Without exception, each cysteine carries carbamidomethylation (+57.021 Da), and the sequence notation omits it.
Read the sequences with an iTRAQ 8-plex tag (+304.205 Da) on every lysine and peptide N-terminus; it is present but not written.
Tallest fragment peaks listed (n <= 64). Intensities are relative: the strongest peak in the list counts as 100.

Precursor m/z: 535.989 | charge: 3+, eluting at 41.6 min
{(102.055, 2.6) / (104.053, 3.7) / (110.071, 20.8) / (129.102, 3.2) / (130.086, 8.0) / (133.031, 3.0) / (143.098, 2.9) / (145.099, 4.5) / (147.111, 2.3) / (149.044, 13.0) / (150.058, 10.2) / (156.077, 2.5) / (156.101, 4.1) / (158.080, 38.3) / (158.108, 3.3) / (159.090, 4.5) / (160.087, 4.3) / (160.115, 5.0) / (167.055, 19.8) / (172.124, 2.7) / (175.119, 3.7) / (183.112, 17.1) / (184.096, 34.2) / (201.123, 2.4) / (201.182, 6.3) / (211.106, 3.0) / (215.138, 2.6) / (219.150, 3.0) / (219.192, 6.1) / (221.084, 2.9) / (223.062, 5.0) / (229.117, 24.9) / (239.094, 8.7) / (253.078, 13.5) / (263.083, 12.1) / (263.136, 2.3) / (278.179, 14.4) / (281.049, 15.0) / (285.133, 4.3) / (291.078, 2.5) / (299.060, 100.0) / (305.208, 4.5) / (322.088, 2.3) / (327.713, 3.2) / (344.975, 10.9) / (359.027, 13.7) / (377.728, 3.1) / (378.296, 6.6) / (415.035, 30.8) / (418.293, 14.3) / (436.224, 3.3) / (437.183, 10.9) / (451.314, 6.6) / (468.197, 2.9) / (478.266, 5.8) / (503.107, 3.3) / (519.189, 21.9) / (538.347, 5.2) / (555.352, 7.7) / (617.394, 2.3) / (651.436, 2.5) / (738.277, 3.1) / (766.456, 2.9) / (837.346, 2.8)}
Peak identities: 110.071 [imm H] | 159.090 [imm W] | 278.179 [b2^2] | 305.208 [intact tag] | 327.713 [b3^2] | 418.293 [b1] | 451.314 [y1] | 478.266 [b5^2] | 538.347 [y2] | 555.352 [b2] | 651.436 [y3] | 766.456 [y4]
Shortlist:
- LHVWDLSK (90%)
PTMs: only the fixed ones | Elemental formula: C61[13C]14H120N18[15N]2O18 | Calculated mass: 1604.9500 Da | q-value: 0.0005 | Source protein: Putative histone-binding protein Caf1 isoform X4 (C7M84_011512, A0A423T187) | Position in protein: 377-384 | Protein's organism: Penaeus vannamei | Order not shown by the fragments: none

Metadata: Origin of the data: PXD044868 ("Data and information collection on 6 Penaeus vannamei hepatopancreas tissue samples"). Taxon: Penaeus vannamei. The sample: material: hepatopancreas; treatment: white spot syndrome virus infection; time: 12 h post infection. Enzyme used for proteolysis: trypsin. The spectra were recorded on Q Exactive HF.